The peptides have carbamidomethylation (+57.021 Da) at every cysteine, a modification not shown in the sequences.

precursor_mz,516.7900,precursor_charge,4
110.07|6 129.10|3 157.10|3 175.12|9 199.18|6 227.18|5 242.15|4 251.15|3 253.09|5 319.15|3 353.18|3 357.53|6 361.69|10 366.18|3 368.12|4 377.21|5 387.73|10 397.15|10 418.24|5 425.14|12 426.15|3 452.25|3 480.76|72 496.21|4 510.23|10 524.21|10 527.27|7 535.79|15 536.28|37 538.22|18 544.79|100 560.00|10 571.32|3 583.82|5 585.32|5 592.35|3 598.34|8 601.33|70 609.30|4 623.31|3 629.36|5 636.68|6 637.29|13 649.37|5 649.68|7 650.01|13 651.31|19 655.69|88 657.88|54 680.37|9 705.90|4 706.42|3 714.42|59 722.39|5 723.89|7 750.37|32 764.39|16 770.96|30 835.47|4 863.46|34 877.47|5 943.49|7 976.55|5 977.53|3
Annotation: 377.21: y3 +RTT, 387.73: y6(2+) +QLR, 452.25: y7(2+) +E, 480.76: y8(2+) +G, 544.79: y9(2+) +Q, 601.33: y10(2+) +L, 657.88: y11(2+) +L, 714.42: y12(2+) +L, 770.96: y13(2+) +L, 560.00: y14(3+) +H, 598.34: y15(3+) +D, 636.68: y16(3+) +D, 655.69: y17(3+) +G, 157.10: b2 +VG, 524.21: b5 +DDH, 319.15: b6(2+) +L, 750.37: b7 +L, 863.46: b8 +L, 976.55: b9 +L, 943.49: y8-NH3, 535.79: y9-H2O(2+), 536.28: y9-NH3(2+), 649.37: y11-NH3(2+), 705.90: y12-NH3(2+), 129.10: a2, 496.21: a5, 722.39: a7, 835.47: a8, 199.18: int. LL-CO, 227.18: int. LL, 242.15: int. LQ, 251.15: int. HL, 253.09: int. DH, 366.18: int. DHL, 368.12: int. DDH, 425.14: int. GDDH, 110.07: H immonium
Call: VGDDHLLLLQGEQLRRTT, highly likely, 90%
Chemical formula: C88H150N28O29; Calculated mass: 2063.1124 Da; Precursor error: +9.0 ppm; Explained intensity: 78%; Backbone bonds with an ion: 13 of 17; Protein match: Kallikrein-10 (KLK10, O43240); Location: 96-113; Species: Homo sapiens

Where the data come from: Sample: Homo sapiens. These are HCD spectra.